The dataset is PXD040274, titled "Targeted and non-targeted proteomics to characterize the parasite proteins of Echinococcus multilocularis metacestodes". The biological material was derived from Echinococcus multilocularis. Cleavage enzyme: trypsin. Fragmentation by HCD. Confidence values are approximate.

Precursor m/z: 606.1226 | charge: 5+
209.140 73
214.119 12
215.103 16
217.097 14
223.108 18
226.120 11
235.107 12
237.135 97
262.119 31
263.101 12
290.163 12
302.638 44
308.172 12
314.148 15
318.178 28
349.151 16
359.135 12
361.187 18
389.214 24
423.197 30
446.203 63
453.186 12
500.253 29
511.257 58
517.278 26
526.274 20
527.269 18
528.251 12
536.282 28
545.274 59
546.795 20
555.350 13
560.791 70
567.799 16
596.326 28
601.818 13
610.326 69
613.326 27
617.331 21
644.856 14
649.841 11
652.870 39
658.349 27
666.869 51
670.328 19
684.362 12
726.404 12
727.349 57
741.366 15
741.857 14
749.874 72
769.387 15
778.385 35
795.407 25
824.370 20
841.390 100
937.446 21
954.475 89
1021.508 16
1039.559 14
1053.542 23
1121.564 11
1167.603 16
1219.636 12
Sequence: HVADLAGNKDVVLPVPSFNVLNGGSHAGNK [0.99]
PTMs: none; Elemental formula: C133H212N40O41; Calculated monoisotopic mass: 3025.5734 Da; Precursor error: +1.1 ppm; Explained intensity: 74%; Cleavages seen: 18 of 29; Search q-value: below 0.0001; Source protein: Enolase (EmuJ_000514200, A0A068Y6F2); Residues: 133-162; Taxon: Echinococcus multilocularis; Observed mass: 3025.577 Da; Order not fixed by the main ion series: H1-V2, A6-N8, K9-D10, P14-V15, P16-N19, G24-S25, G28-K30
Fragment ions:
* 841.390 = y9
* 237.135 = b2
* 954.475 = y10
* 209.140 = a2
* 749.874 = y15++
* 560.791 = b11++
* 610.326 = b12++
* 446.203 = int. PSFN
* 545.274 = int. PSFNV
* 511.257 = b10++
* 727.349 = y8
* 666.869 = b13++
* 778.385 = b8
* 262.119 = int. FN
* 423.197 = b4
* 500.253 = y15+++
* 318.178 = y3
* 536.282 = b5
* 658.349 = b13-NH3++
* 389.214 = y4
* 1053.542 = y11
* 937.446 = y10-NH3
* 526.274 = y5
* 824.370 = y9-NH3
* 670.328 = y7
* 361.187 = int. FNV
* 1021.508 = b10
* 349.151 = int. SFN
* 215.103 = int. DV
* 741.366 = y15-NH3++
* 217.097 = int. SF-H2O
* 601.818 = b12-NH3++
* 214.119 = int. NV
* 1219.636 = b12
* 235.107 = int. SF
* 308.172 = b3
* 290.163 = b3-H2O